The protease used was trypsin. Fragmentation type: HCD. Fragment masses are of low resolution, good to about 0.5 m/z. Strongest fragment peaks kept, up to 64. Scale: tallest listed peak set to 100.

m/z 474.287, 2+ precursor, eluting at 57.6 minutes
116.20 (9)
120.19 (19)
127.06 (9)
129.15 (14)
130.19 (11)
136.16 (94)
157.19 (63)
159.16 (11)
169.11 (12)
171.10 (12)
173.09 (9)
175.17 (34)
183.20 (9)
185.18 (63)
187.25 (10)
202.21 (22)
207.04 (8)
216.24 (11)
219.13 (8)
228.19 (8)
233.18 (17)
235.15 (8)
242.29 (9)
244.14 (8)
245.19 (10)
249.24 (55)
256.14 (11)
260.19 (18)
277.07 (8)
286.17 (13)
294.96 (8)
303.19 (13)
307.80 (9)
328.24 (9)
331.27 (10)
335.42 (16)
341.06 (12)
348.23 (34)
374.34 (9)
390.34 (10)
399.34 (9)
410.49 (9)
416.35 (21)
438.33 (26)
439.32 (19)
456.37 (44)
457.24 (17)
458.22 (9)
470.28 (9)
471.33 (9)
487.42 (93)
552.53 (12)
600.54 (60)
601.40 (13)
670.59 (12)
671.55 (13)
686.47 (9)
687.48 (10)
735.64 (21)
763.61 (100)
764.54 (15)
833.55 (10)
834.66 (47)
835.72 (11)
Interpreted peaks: 136.16 Y immonium, 157.19 a2, 175.17 y1, 185.18 b2, 303.19 y2, 348.23 b3, 399.34 y3-NH3, 416.35 y3, 487.42 y4, 600.54 y5, 601.40 y5 iso1, 763.61 y6, 764.54 y6 iso1, 834.66 y7, 835.72 y7 iso1
ID: LAYIALQR
Certainty: 0.99
Mods: none; Calculated monoisotopic mass: 946.5600 Da; Matched intensity: 51%; Backbone bonds with an ion: 7 of 7; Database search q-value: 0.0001; Source protein: Uncharacterized protein (DR_1768, Q9RTJ4); Position in protein: 98-105; Species: Deinococcus radiodurans; Measured neutral mass: 946.559 Da; Order not shown by the fragments: none